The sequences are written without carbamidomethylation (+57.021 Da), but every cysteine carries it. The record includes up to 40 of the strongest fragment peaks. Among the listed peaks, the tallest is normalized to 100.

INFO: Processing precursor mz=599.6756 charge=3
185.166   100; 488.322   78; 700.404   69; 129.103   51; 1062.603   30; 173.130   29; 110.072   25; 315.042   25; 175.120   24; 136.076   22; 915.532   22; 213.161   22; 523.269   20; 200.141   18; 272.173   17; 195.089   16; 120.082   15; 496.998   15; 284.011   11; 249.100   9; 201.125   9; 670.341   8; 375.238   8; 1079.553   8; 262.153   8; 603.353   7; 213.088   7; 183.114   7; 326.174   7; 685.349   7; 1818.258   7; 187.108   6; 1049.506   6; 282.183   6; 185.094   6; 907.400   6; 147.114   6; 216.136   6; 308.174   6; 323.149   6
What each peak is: {"y1": 175.120, "y2": 262.153, "y3": 375.238, "y4": 488.322, "y5": 603.353, "y6": 700.404, "y8": 915.532, "y9": 1062.603, "b2": 213.161, "b3-H2O": 282.183, "a2": 185.166, "int SL-CO": 173.130, "int SL-H2O": 183.114, "int PD-CO": 185.094, "int VS": 187.108, "int GH": 195.089, "int SL": 201.125, "int PD": 213.088, "int SK": 216.136, "int LGH": 308.174, "int GHQ": 323.149, "int PDI": 326.174, "imm H": 110.072, "imm F": 120.082}
Likeliest peptide: LVSLGHQFSKPDIISR - confident, 99%
PTMs: none
Elemental formula: C81H133N23O23
Intensity explained: 69%
Bond coverage: 9 of 15
From protein: Zinc finger imprinted 2 (ZIM2, Q9NZV7)
Taxon: Homo sapiens
Observed mass: 1796.005 Da

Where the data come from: Taxonomy: Homo sapiens. Fragmentation mode: HCD.